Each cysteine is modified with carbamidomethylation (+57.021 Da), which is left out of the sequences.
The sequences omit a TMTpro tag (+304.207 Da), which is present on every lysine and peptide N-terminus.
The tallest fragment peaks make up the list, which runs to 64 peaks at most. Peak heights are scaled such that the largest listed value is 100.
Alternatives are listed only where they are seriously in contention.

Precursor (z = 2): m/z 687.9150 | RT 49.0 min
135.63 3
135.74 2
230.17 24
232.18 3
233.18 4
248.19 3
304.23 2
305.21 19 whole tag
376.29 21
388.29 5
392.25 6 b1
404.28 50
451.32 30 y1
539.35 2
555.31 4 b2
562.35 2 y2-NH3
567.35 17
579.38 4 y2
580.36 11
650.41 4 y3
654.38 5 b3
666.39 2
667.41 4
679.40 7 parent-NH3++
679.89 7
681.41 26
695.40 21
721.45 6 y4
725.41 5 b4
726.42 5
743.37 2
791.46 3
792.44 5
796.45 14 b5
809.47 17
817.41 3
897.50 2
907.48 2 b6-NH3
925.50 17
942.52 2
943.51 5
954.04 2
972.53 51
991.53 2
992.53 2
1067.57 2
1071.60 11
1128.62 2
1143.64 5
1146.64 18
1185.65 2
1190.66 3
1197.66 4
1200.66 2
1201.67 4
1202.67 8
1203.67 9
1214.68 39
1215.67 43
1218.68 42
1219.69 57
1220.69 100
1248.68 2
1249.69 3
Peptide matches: {"SYVAAQK": "90%"}
PTMs: only the fixed ones; Calculated monoisotopic mass: 1373.8164 Da; Precursor mass error: -0.7 ppm; Protein match: Tetratricopeptide repeat protein 8 (TTC8, Q8TAM2); Taxon: Homo sapiens; Order not shown by the fragments: none

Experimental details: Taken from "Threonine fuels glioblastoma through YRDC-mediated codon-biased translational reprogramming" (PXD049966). Sample: Homo sapiens. The study asks how threonine and the tRNA t6A-modifying enzyme YRDC support elevated translation in glioblastoma stem cells. Proteomes of patient-derived glioblastoma stem cells grown in control or threonine-altered medium were compared using multiplexed TMTpro labelling. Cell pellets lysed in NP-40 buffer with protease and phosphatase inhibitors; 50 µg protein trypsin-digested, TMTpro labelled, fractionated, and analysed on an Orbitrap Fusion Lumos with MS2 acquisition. Recorded for this sample: strain: GSC456; material: glioblastoma stem cells; health: glioblastoma; fraction: 04. For digestion, trypsin was used. The peptide ions were fragmented by HCD; the mass spectrometer was Orbitrap Fusion Lumos.